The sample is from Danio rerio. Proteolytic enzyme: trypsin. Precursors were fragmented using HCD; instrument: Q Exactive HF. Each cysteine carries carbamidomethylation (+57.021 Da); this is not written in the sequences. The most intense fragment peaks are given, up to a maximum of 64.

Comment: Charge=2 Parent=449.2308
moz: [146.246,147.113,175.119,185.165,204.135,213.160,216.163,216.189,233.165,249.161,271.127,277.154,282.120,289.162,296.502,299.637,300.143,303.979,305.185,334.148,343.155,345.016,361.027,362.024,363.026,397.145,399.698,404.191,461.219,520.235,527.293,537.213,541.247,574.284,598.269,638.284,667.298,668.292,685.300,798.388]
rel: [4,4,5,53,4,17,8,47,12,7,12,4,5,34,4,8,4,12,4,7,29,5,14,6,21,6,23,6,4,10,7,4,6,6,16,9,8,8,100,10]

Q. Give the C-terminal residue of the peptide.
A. R, arginine.

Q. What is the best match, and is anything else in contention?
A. VLSGHDNR - very high, 99%

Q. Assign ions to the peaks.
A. y1 (175.119), y2 (289.162), y3 (404.191), y4 (541.247), y4(2+) (271.127), y5 (598.269), y5(2+) (299.637), y6 (685.300), y6(2+) (343.155), y7 (798.388), y7(2+) (399.698), b2 (213.160), y6-H2O(2+) (334.148), a2 (185.165), SGH internal (282.120), SGHD internal (397.145)

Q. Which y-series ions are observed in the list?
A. y1, y2, y3, y4, y5, y6 and y7.

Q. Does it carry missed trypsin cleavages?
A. None were missed.